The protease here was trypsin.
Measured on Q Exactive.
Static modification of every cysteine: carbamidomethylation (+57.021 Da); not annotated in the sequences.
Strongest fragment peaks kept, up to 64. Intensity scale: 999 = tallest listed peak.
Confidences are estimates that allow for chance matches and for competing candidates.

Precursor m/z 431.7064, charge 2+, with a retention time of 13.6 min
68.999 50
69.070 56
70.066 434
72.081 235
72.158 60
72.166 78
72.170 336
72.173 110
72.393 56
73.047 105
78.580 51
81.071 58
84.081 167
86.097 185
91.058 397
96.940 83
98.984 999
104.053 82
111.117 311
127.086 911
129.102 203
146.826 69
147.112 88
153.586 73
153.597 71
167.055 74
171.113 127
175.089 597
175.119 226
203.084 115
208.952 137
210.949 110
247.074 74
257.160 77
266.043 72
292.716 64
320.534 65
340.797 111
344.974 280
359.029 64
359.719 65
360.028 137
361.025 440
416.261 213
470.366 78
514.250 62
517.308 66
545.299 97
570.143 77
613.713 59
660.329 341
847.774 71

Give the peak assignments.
{"y1": 175.12, "y4": 416.26, "y5": 545.30, "y6": 660.33, "b2": 203.08, "y2-NH3": 257.16, "a2": 175.09, "imm(V)": 72.08, "imm(M)": 104.05}

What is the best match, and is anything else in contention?
AMDEAAVR
Conf.: 99%
Alternatives: none

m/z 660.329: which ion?
m/z 660.329, ion y6, the last 6 residues (DEAAVR), charge 1+.